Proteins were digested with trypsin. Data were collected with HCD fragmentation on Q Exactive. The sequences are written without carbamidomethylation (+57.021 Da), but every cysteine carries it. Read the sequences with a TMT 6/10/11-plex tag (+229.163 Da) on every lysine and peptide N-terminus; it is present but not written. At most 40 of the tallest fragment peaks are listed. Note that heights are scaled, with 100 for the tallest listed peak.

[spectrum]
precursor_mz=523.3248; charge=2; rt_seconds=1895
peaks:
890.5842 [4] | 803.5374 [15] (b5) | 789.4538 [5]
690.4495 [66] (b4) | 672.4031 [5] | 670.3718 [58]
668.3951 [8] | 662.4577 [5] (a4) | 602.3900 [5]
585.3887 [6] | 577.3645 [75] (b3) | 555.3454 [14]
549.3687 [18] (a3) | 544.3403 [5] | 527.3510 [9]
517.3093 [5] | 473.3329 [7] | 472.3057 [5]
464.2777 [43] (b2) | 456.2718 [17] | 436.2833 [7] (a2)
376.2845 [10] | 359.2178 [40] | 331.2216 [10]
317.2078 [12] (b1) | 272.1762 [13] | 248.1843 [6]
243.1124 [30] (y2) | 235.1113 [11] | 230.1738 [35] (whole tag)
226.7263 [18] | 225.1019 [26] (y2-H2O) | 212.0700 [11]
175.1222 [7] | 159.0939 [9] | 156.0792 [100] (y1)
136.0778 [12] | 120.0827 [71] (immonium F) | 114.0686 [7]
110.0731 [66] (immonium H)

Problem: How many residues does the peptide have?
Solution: Residues: 7.

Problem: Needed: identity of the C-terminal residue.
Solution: That is histidine (H).

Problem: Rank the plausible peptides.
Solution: SFILLSH, probability 0.95

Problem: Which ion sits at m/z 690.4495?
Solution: The peak at m/z 690.4495 is b4: the first 4 residues (SFIL), charge 1+.

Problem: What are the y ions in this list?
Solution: y1 and y2.